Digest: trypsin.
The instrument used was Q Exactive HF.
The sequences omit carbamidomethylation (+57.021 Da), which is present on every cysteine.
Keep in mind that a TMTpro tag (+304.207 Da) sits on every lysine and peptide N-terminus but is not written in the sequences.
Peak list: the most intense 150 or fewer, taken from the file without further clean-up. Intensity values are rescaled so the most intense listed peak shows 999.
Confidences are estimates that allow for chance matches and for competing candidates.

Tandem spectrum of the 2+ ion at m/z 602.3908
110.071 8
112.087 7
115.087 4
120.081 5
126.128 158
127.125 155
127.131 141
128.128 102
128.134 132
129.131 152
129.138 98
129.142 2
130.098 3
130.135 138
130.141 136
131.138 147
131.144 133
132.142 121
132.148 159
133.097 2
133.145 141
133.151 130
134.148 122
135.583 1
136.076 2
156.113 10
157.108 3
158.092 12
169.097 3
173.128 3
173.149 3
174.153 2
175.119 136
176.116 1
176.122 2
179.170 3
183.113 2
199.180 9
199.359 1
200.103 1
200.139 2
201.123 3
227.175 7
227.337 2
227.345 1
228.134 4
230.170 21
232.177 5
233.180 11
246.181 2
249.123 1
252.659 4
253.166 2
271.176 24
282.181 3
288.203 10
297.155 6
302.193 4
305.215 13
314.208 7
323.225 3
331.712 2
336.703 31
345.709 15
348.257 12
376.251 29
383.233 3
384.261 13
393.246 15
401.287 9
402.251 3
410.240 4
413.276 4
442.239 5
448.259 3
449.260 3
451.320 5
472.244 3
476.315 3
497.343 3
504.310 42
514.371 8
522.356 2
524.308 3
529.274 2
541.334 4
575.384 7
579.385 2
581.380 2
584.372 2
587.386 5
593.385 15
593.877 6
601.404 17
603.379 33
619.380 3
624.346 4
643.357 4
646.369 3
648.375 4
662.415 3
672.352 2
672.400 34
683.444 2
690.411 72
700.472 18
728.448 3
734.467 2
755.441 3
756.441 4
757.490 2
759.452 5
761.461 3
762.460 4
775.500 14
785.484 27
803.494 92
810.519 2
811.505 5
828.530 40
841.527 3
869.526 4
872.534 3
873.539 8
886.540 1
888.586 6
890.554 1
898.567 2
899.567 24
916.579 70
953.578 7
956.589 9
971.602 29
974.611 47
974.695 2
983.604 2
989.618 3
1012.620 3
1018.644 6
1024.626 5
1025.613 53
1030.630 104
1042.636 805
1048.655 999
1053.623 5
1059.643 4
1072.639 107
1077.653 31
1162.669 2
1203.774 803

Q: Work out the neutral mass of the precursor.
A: The value is 1202.767 Da, the product of (m/z − 1.00728) and 2.

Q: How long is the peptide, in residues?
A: It contains 8 residues.

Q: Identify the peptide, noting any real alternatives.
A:
- AQVSLLIR [0.99]

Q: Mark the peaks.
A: p at 1203.774, reporter ion at 132.148, reporter ion at 126.128, reporter ion at 127.125, reporter ion at 129.131, reporter ion at 131.138, reporter ion at 127.131, reporter ion at 133.145, reporter ion at 130.135, reporter ion at 130.141, y1 at 175.119, reporter ion at 131.144, reporter ion at 128.134, reporter ion at 133.151, reporter ion at 134.148, reporter ion at 132.142, reporter ion at 128.128, reporter ion at 129.138, b5 at 803.494, b4 at 690.411, b6 at 916.579, b2 at 504.310, y7 at 828.530, b4-H2O at 672.400, b1 at 376.251, b5-H2O at 785.484, y2-NH3 at 271.176, y6 at 700.472, p-H2O²⁺ at 593.385, a5 at 775.500, tag ion at 305.215, y3-NH3 at 384.261, y1-NH3 at 158.092, a1 at 348.257, y2 at 288.203, y3 at 401.287, y4 at 514.371, a3 at 575.384, R-NH3 immonium at 112.087, p-NH3²⁺ at 593.877, a6 at 888.586, y7-NH3 at 811.505, a2 at 476.315, a4 at 662.415, y1-H2O at 157.108, y4-NH3 at 497.343, reporter ion at 129.142, y1 13C at 176.122, b6-H2O at 898.567, y6-NH3 at 683.444, y7-H2O at 810.519, y5-NH3 at 584.372